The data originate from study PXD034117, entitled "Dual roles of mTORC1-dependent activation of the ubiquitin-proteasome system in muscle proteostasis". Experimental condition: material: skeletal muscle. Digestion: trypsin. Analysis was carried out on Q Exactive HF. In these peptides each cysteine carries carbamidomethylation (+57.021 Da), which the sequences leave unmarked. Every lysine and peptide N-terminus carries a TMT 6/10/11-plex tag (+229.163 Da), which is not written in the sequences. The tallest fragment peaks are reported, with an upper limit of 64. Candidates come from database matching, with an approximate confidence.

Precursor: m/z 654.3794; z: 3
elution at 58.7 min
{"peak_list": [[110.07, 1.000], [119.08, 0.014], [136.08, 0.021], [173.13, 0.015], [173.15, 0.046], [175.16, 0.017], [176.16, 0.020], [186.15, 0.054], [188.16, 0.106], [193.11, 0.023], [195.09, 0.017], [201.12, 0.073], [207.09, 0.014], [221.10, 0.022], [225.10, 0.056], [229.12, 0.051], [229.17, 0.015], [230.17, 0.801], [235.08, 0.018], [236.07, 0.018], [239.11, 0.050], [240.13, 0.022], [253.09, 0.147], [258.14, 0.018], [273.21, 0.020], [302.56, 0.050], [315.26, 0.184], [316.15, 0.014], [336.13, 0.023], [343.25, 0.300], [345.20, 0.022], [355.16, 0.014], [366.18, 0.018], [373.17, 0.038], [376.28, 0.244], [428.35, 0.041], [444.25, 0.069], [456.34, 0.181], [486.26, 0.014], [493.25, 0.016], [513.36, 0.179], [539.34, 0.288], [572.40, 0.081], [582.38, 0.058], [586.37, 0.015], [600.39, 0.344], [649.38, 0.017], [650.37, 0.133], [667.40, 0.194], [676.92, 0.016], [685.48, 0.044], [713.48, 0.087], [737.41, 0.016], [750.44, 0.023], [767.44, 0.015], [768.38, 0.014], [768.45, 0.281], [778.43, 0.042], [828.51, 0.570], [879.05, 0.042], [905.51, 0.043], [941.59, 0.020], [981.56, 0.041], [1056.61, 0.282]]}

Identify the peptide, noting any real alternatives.
LLGSIDIDHTQYK
ID confidence: near certain
Other contenders: none close

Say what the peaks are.
376.28 y1, 539.34 y2, 667.40 y3, 768.45 y4, 905.51 y5, 343.25 b1, 456.34 b2, 513.36 b3, 600.39 b4, 713.48 b5, 828.51 b6, 941.59 b7, 1056.61 b8, 649.38 y3-H2O, 650.37 y3-NH3, 750.44 y4-H2O, 444.25 y5-H2O^2, 582.38 b4-H2O, 315.26 a1, 428.35 a2, 572.40 a4, 685.48 a5, 173.13 internal SI-CO, 201.12 internal SI, 221.10 internal HT-H2O, 225.10 internal DH-CO, 229.12 internal ID, 239.11 internal HT, 240.13 internal LGS-H2O, 253.09 internal DH, 258.14 internal LGS, 316.15 internal SID, 366.18 internal IDH, 373.17 internal GSID, 110.07 imm. H, 136.08 imm. Y, 230.17 cleaved tag

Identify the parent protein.
Myosin-2 (Myh2, G3UW82), residues 752 to 764 (other genes whose proteins hold it: 3).

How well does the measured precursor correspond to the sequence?
Against the calculated m/z of 654.3751, the error is +6.5 ppm.

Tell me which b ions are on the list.
b1, b2, b3, b4, b5, b6, b7 and b8.

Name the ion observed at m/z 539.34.
m/z 539.34 is identified as y2, representing the last 2 residues (YK), charge 1+.